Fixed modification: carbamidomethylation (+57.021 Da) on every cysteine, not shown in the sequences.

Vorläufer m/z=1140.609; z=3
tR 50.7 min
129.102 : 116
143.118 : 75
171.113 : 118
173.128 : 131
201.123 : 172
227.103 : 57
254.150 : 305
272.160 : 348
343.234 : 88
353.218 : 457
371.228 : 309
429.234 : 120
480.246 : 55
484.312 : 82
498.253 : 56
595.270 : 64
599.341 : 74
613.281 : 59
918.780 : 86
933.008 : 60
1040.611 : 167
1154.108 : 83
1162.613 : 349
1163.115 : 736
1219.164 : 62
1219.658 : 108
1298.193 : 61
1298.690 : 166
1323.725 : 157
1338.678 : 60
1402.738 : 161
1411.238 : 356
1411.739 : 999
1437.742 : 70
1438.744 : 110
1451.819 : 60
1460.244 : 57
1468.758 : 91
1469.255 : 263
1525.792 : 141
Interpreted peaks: 1040.611 = y_9, 1323.725 = y_12, 1451.819 = y_13, 933.008 = y_17²⁺, 1162.613 = y_21²⁺, 1219.164 = y_22²⁺, 1298.193 = y_24²⁺, 1411.238 = y_26²⁺, 1468.758 = y_27²⁺, 171.113 = b_2, 272.160 = b_3, 371.228 = b_4, 484.312 = b_5, 599.341 = b_6, 129.102 = y_1-H2O, 1154.108 = y_21-NH3²⁺, 1460.244 = y_27-NH3²⁺, 254.150 = b_3-H2O, 353.218 = b_4-H2O, 143.118 = a_2, 343.234 = a_4, 173.128 = internal-VT-CO, 201.123 = internal-VT, 227.103 = internal-PE, 429.234 = internal-TVID, 498.253 = internal-PEGTI, 1163.115 = y_21²⁺ 13C, 1219.658 = y_22²⁺ 13C, 1298.690 = y_24²⁺ 13C, 1411.739 = y_26²⁺ 13C, 1469.255 = y_27²⁺ 13C
Rank 1: AVTVIDPEGTIPTNFNVAEKPADHSLSEVKLK
Confidence in the match: 0.90
Modifications: none
Cleavages seen: 12 of 31
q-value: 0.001
Species: Homo sapiens
Precursor neutral mass: 3418.805 Da
Order not shown by the fragments: A1-V2, P7-E8, G9-T10, P12-F15, N16-E19, P21-D23, H24-K32

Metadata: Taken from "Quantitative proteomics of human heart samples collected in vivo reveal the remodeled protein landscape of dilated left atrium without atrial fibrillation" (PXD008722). The sample originates from Homo sapiens. Sample conditions: material: right atrium biopsy; clinical group: mitral valve regurgitation; fraction: 9. The proteins were cleaved with trypsin. Fragmentation was carried out by HCD, with Q Exactive as the instrument.